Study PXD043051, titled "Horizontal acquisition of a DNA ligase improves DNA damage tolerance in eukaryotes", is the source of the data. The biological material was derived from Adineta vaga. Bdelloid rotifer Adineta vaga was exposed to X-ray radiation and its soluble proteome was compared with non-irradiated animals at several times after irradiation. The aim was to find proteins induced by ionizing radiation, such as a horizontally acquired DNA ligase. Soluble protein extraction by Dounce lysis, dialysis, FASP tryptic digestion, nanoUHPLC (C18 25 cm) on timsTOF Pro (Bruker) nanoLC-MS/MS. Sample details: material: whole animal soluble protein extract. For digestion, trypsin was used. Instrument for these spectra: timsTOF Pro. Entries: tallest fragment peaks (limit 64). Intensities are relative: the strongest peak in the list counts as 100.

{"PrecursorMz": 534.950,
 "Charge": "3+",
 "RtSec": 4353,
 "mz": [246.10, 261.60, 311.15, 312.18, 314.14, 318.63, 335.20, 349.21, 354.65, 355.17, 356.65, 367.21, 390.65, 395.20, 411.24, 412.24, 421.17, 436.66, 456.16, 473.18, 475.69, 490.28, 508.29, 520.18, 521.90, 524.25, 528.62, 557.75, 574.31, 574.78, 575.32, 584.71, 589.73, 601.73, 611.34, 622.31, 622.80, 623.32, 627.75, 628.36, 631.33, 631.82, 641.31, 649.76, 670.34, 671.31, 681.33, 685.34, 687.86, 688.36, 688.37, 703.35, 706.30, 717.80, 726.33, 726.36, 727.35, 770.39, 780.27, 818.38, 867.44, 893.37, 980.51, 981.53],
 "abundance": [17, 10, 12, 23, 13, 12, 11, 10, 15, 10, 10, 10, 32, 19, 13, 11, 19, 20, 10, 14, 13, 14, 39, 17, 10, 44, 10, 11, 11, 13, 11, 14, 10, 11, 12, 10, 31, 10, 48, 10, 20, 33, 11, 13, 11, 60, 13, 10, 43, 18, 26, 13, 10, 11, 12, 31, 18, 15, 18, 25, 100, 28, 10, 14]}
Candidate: DLIGSHLPVFGEYR (prob. 0.99)
Modifications: none | Bonds covered: 7 of 13 | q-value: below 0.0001 | Protein match: Dihydropyrimidine dehydrogenase [NADP(+)] (B2ZF83) | Observed mass: 1601.828 Da | Residues the ladder does not order: D1-L2, G4-H6, G11-R14
Ions assigned:
internal IGSH: 395.20
y4: 524.25
y11-18(2+): 622.31
y11-17(2+): 622.80
b6: 623.32
y11(2+): 631.33
y5: 671.31
y12(2+): 687.86
y6: 770.39
y7: 867.44
y8: 980.51